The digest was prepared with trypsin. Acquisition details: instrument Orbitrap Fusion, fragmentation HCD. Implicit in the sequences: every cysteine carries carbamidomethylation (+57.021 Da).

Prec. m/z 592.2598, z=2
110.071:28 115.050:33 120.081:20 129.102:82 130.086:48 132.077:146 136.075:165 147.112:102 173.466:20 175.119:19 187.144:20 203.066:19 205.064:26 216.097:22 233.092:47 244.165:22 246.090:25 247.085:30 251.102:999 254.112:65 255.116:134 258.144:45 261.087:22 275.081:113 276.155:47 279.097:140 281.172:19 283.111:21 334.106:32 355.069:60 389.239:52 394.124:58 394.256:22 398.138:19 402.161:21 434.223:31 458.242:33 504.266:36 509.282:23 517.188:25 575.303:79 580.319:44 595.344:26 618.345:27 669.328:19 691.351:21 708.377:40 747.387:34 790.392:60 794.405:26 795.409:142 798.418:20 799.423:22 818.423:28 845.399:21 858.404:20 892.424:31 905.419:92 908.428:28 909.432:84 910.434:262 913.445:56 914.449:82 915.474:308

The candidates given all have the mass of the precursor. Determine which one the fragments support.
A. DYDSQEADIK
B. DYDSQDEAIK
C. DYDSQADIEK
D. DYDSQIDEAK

C
Count of matched b and y ions: 6 for A, 6 for B, 9 for C and 6 for D.

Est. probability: 99%
Matched peaks:
129.102: y1-H2O
130.086: y1-NH3
136.075: immonium Y
147.112: y1
203.066: internal DS
216.097: internal SQ
251.102: a2
258.144: y2-H2O
261.087: b2-H2O
276.155: y2
279.097: b2
389.239: y3
394.124: b3
402.161: internal DSQA
504.266: y4
575.303: y5
790.392: y7
905.419: y8